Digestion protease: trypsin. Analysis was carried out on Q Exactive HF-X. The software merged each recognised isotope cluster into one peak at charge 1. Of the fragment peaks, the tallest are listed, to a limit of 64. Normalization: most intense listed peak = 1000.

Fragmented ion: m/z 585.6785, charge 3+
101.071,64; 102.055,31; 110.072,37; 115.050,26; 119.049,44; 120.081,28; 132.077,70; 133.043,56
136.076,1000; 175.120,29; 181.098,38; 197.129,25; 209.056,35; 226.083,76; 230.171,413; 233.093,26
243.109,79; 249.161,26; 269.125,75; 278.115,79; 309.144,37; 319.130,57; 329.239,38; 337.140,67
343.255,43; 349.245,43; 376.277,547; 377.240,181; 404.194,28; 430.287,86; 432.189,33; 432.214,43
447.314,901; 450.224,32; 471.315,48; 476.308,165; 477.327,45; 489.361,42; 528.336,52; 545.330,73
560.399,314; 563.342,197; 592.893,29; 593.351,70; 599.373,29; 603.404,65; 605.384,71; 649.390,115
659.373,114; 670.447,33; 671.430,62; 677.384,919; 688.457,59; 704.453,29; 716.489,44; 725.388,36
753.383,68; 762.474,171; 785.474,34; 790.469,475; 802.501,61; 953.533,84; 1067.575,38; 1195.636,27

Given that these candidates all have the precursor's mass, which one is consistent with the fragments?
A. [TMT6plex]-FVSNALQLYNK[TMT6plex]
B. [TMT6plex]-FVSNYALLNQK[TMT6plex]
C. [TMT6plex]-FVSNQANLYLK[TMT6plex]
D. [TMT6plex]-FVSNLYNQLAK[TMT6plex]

Answer D: [TMT6plex]-FVSNLYNQLAK[TMT6plex]. Match counts for b and y ions: 5 for A, 5 for B, 6 for C and 13 for D.

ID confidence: almost certain, 99%
Fragment matches:
136.076 imm Y
677.384 b4+
447.314 y2+
376.277 y1+
790.469 b5+
230.171 cleaved tag
560.399 y3+
563.342 b3+
377.240 b1+
762.474 a5+
476.308 b2+
649.390 a4+
659.373 b4-H2O+
430.287 y2-NH3+
953.533 b6+
243.109 int NQ
278.115 int YN
545.330 b3-H2O+
101.071 imm Q
671.430 y4-NH3+
802.501 y5+
688.457 y4+
349.245 a1+
1067.575 b7+
785.474 y5-NH3+
670.447 y4-H2O+
120.081 imm F
1195.636 b8+